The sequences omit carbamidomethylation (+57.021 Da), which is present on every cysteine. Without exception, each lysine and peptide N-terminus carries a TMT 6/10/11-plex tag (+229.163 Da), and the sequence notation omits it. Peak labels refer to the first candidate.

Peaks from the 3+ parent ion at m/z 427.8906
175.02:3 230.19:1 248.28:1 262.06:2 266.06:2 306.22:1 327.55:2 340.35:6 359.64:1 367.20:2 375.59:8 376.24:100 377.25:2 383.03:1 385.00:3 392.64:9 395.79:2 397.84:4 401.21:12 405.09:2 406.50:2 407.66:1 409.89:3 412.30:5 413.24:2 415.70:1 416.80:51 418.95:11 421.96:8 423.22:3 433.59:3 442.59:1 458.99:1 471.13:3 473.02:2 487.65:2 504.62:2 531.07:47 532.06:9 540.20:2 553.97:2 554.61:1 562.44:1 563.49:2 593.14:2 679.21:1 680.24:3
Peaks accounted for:
175.02  y1 +R
531.07  y4 +PCV
376.24  b4²⁺
421.96  prec-H2O³⁺
532.06  y4 13C
Best candidate: RYSDPCVR
ID confidence: 70%
Close rivals: none found
Precursor neutral mass: 1280.650 Da

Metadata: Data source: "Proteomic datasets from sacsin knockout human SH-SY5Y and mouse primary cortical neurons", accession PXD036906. The sample comes from Mus musculus. Proteolysis was carried out with trypsin. Fragmentation by CID. Fragment masses are of low resolution, good to about 0.5 m/z.